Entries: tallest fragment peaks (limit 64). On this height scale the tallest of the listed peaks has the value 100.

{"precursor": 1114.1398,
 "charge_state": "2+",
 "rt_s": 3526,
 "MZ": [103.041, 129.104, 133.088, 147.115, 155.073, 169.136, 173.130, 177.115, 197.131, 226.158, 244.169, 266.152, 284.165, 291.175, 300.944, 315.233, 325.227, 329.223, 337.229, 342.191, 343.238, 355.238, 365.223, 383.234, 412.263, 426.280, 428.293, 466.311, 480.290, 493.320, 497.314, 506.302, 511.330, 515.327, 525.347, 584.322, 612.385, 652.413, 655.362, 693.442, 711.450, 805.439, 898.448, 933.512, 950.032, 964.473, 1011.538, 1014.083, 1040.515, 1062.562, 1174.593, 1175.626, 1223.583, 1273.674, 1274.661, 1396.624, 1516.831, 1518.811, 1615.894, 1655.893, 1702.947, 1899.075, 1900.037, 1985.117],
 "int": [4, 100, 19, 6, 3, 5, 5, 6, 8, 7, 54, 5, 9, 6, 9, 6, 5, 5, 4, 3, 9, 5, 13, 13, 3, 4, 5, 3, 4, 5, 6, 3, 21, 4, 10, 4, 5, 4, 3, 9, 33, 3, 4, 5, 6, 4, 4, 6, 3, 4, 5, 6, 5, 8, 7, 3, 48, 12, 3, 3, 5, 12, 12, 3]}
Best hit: SLKPVSVPMLIEANELYVPK
Confidence in the match: 99%
Mods: none
Chemical formula: C103H171N23O29S
Monoisotopic mass: 2226.2334 Da
Intensity explained: 64%
Cleavages seen: 12 of 19
Precursor neutral mass: 2226.265 Da
Order taken from the database: S1-L2, P8-I11, A13-L16
Ions assigned:
* 129.104 = y1-H2O
* 244.169 = y2
* 1516.831 = y13
* 711.450 = b7
* 383.234 = int(PVSV)
* 1899.075 = y17
* 525.347 = b5
* 343.238 = y3
* 693.442 = b7-H2O
* 284.165 = int(PVS)
* 226.158 = y2-H2O
* 950.032 = y17(2+)
* 147.115 = y1
* 1014.083 = y18(2+)
* 612.385 = b6
* 173.130 = a2
* 329.223 = b3
* 325.227 = y3-H2O
* 266.152 = int(PVS-H2O)
* 933.512 = y8
* 1702.947 = y15
* 480.290 = int(PVSVP)
* 1062.562 = y9
* 584.322 = int(PMLIE)
* 426.280 = b4
* 1615.894 = y14
* 412.263 = int(KPVS)
* 342.191 = int(PML)
* 506.302 = y4
* 655.362 = int(PMLIEA)

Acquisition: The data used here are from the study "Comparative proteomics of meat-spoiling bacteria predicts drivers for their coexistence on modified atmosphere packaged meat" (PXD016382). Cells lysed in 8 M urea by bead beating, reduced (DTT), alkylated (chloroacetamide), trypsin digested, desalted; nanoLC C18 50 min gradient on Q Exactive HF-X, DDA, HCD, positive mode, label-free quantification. Conditions of this sample: material: bacterial cells; medium: meat simulation medium; time: exponential growth phase. Protease for the digest: trypsin. Instrument: Q Exactive HF-X, HCD.